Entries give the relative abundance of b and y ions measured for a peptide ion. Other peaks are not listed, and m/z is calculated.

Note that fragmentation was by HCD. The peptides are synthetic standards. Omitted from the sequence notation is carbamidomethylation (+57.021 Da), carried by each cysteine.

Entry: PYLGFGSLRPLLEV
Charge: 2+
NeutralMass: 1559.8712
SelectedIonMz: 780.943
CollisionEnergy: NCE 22
mzs: [118.09, 247.13, 261.12, 360.21, 374.21, 431.23, 570.35, 578.30, 601.34, 635.32, 650.88, 657.88, 722.40, 726.45, 732.42, 835.43, 839.53, 926.57, 983.59, 991.54, 1130.66, 1187.68, 1201.67, 1300.76, 1314.76, 1463.83]
intensities: [4, 11, 100, 5, 51, 20, 40, 33, 19, 8, 7, 37, 88, 19, 13, 5, 10, 19, 64, 39, 26, 74, 11, 62, 16, 7]
annotation: ["y1", "y2", "b2", "y3", "b3", "b4", "y5", "b5", "b11++", "b6", "y12++", "b12++", "b13++", "y6", "y13++", "b8", "y7", "y8", "y9", "b9", "y10", "y11", "b11", "y12", "b12", "y13"]

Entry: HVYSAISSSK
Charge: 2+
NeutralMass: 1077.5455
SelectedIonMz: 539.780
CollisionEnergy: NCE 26
mzs: [147.11, 234.14, 237.13, 321.18, 336.18, 400.20, 408.21, 487.23, 521.29, 558.27, 592.33, 671.35, 679.36, 758.38, 842.43, 932.45, 941.49]
intensities: [6, 5, 57, 4, 1, 4, 7, 1, 3, 3, 2, 4, 10, 2, 100, 2, 30]
annotation: ["y1", "y2", "b2", "y3", "b6++", "b3", "y4", "b4", "y5", "b5", "y6", "b6", "y7", "b7", "y8", "b9", "y9"]

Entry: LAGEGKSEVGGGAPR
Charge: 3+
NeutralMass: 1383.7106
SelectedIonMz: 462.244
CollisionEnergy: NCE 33
mzs: [136.59, 175.12, 185.13, 229.13, 242.15, 257.64, 272.17, 343.21, 386.70, 400.23, 457.25, 479.26, 507.77, 514.27, 556.31, 572.29, 600.80, 613.34, 636.32, 643.34, 742.38, 772.38, 829.42, 871.45, 957.51, 1014.53]
intensities: [1, 9, 34, 3, 4, 3, 19, 5, 2, 14, 26, 12, 39, 87, 2, 9, 100, 26, 93, 2, 16, 9, 56, 2, 3, 4]
annotation: ["y2++", "y1", "b2", "y5++", "b3", "y6++", "y2", "y3", "b8++", "y4", "y5", "y10++", "y11++", "y6", "b6", "y12++", "y13++", "y7", "y14++", "b7", "y8", "b8", "y9", "b9", "y10", "y11"]

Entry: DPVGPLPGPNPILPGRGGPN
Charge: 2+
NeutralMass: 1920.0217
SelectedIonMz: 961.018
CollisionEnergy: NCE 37
mzs: [133.06, 213.09, 230.11, 287.14, 312.16, 344.16, 369.18, 466.23, 489.28, 500.26, 557.28, 579.31, 594.83, 623.34, 654.33, 671.86, 676.37, 728.41, 733.39, 767.42, 805.44, 880.50, 944.48, 977.55, 1091.60, 1188.65, 1245.67, 1342.72]
intensities: [1, 24, 6, 1, 16, 1, 24, 10, 7, 3, 5, 21, 4, 2, 100, 31, 1, 2, 4, 30, 1, 6, 2, 54, 5, 13, 10, 27]
annotation: ["y1", "b2", "y2", "y3", "b3", "y4", "b4", "b5", "y10++", "y5", "y6", "b6", "y12++", "y13++", "y7", "y14++", "b7", "y15++", "b8", "y8", "y17++", "y9", "b10", "y10", "y11", "y12", "y13", "y14"]

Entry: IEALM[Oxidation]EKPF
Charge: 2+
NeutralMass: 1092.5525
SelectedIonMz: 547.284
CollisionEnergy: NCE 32
mzs: [166.09, 243.13, 263.14, 314.17, 334.16, 390.70, 391.23, 426.22, 427.26, 520.28, 574.29, 667.31, 703.33, 780.40, 831.43, 851.43, 980.48]
intensities: [4, 100, 58, 43, 5, 12, 19, 5, 2, 16, 3, 42, 2, 23, 3, 59, 34]
annotation: ["y1", "b2", "y2", "b3", "y5++", "y6++", "y3", "y7++", "b4", "y4", "b5", "y5", "b6", "y6", "b7", "y7", "y8"]

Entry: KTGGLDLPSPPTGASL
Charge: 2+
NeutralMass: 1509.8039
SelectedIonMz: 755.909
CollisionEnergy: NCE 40
mzs: [132.10, 219.13, 230.15, 287.17, 290.17, 344.19, 391.72, 448.24, 457.28, 483.77, 545.29, 572.30, 642.35, 685.39, 729.38, 782.44, 826.43, 869.47, 966.53, 1221.65]
intensities: [29, 69, 4, 2, 2, 2, 3, 4, 19, 2, 29, 36, 100, 51, 2, 6, 3, 40, 3, 1]
annotation: ["y1", "y2", "b2", "b3", "y3", "b4", "b8++", "y5", "b5", "b10++", "y6", "b6", "y7", "b7", "y8", "b8", "y9", "b9", "b10", "b13"]

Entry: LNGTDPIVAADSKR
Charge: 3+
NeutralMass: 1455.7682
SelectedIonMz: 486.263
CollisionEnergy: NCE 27
mzs: [175.12, 195.63, 228.13, 285.16, 288.66, 303.21, 324.18, 373.71, 390.25, 430.25, 478.78, 501.23, 505.27, 536.29, 576.31, 586.82, 598.28, 615.33, 647.35, 672.35, 711.37, 746.42, 810.44, 859.50, 956.55, 1071.58, 1172.63]
intensities: [7, 2, 26, 3, 3, 2, 11, 11, 9, 2, 100, 6, 13, 44, 31, 10, 10, 91, 74, 57, 13, 57, 2, 7, 28, 5, 1]
annotation: ["y1", "y3++", "b2", "b3", "y5++", "y2", "y6++", "y7++", "y3", "y8++", "y9++", "b5", "y4", "y10++", "y5", "y11++", "b6", "y12++", "y6", "y13++", "b7", "y7", "b8", "y8", "y9", "y10", "y11"]